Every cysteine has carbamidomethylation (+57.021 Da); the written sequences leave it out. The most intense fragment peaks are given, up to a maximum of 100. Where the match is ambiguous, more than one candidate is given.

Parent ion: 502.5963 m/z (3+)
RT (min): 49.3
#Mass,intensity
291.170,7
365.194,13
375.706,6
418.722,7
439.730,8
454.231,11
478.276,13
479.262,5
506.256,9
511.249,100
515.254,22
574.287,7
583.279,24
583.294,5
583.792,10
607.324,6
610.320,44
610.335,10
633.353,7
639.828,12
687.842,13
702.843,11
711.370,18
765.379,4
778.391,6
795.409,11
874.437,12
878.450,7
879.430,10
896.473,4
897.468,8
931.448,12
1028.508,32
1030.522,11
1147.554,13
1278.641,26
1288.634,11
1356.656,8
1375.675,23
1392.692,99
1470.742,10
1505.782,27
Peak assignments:
511.249  y(5)
1392.692  y(13)
610.320  y(6)
1028.508  y(10)
1505.782  prec
1278.641  y(12)
583.279  y(11)^2
1375.675  y(13)-NH3
711.370  y(7)
687.842  y(13)-H2O^2
1147.554  y(11)-H2O
365.194  internal NIH
478.276  b(4)
639.828  y(12)^2
931.448  y(9)
874.437  y(8)
454.231  y(4)
795.409  b(7)
879.430  b(8)-NH3
439.730  b(8)-H2O^2
574.287  y(11)-H2O^2
878.450  b(8)-H2O
291.170  y(3)
778.391  b(7)-NH3
896.473  b(8)
Peptide call: LNIHPGYTVGYGSK
Estimated confidence: confident, 99%
Also possible: nothing close
Calculated monoisotopic mass: 1504.7674 Da; Precursor error: -0.2 ppm; Share of listed intensity explained: 79%; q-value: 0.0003

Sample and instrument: Enzyme used for proteolysis: trypsin. Mass spectrometer: timsTOF HT.